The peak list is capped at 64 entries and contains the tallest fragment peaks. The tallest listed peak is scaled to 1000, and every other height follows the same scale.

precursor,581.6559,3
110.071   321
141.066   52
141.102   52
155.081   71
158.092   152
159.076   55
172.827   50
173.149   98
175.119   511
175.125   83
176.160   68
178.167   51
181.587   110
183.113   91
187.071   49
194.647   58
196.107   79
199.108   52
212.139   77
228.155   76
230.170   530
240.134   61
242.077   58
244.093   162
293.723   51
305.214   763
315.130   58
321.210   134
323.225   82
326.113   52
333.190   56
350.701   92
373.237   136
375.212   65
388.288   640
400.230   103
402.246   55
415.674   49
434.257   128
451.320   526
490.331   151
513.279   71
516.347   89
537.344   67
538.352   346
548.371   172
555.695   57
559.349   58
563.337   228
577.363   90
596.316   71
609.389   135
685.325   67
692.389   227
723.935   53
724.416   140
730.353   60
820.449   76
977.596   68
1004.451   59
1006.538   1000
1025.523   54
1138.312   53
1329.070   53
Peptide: K[+304.2071]GSDQAGADASK[+304.2071]
P(correct): 98%
Alternative assignments: none
PTMs: a TMTpro tag on K1 and a TMTpro tag on K12 | Monoisotopic mass: 1741.9456 Da | Precursor error: +0.2 ppm | Matched intensity: 27% | Cleavages seen: 8 of 11 | Protein's organism: Mus musculus
Fragment assignments:
110.071   321 = unknown
141.066   52 = unknown
141.102   52 = unknown
155.081   71 = unknown
158.092   152 = unknown
159.076   55 = unknown
172.827   50 = unknown
173.149   98 = unknown
175.119   511 = unknown
175.125   83 = unknown
176.160   68 = unknown
178.167   51 = unknown
181.587   110 = unknown
183.113   91 = unknown
187.071   49 = unknown
194.647   58 = unknown
196.107   79 = unknown
199.108   52 = unknown
212.139   77 = unknown
228.155   76 = unknown
230.170   530 = unknown
240.134   61 = unknown
242.077   58 = unknown
244.093   162 = unknown
293.723   51 = unknown
305.214   763 = whole tag
315.130   58 = unknown
321.210   134 = unknown
323.225   82 = unknown
326.113   52 = unknown
333.190   56 = unknown
350.701   92 = unknown
373.237   136 = unknown
375.212   65 = unknown
388.288   640 = unknown
400.230   103 = unknown
402.246   55 = unknown
415.674   49 = unknown
434.257   128 = unknown
451.320   526 = y1+
490.331   151 = b2+
513.279   71 = unknown
516.347   89 = unknown
537.344   67 = unknown
538.352   346 = y2+
548.371   172 = unknown
555.695   57 = unknown
559.349   58 = b3-H2O+
563.337   228 = unknown
577.363   90 = b3+
596.316   71 = unknown
609.389   135 = y3+
685.325   67 = unknown
692.389   227 = b4+
723.935   53 = unknown
724.416   140 = y4+
730.353   60 = unknown
820.449   76 = b5+
977.596   68 = unknown
1004.451   59 = unknown
1006.538   1000 = unknown
1025.523   54 = unknown
1138.312   53 = unknown
1329.070   53 = unknown

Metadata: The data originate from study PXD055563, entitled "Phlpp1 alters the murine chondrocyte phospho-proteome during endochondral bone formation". Source species: Mus musculus. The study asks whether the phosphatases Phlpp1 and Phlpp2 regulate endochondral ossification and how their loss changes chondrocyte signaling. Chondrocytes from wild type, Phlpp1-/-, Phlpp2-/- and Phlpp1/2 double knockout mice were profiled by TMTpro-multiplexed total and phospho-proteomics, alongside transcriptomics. Digested with trypsin. Run on Orbitrap Fusion Lumos.